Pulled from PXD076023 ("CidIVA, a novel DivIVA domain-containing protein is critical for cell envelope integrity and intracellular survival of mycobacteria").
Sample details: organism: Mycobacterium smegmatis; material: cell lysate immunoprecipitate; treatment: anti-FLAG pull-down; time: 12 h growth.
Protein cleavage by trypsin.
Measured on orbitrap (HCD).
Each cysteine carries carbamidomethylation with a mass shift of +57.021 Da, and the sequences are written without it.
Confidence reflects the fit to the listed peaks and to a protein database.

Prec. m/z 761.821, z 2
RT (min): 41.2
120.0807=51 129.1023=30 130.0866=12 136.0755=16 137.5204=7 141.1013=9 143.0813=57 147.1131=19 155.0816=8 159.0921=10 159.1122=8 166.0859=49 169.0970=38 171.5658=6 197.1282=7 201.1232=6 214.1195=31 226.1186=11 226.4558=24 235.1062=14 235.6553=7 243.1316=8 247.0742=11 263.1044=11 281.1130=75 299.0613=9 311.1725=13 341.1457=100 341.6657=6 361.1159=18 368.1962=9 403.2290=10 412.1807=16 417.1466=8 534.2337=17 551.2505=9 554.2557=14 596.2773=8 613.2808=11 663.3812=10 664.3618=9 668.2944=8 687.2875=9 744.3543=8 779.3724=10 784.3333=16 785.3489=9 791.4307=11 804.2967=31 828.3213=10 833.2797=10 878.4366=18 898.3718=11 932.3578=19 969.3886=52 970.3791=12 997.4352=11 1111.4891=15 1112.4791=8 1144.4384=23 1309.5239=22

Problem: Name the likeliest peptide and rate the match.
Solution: AAAPAGDPTGGMGGMDF (prob. 99%)

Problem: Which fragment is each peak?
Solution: 120.08 is immonium F, 143.08 is b2+, 166.09 is y1+, 214.12 is b3+, 226.12 is int(PAG), 263.10 is y2-H2O+, 281.11 is y2+, 311.17 is b4+, 341.15 is int(PAGD), 361.12 is int(GGMD), 554.26 is b7+, 969.39 is y10+, 997.44 is b12+, 1111.49 is b14+, 1309.52 is y14+

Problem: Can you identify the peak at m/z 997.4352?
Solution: The peak at m/z 997.4352 belongs to b12+, i.e. the first 12 residues (AAAPAGDPTGGM), charge 1+.

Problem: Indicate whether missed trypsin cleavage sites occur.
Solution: No missed cleavages.

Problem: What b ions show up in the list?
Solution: b2, b3, b4, b7, b12 and b14.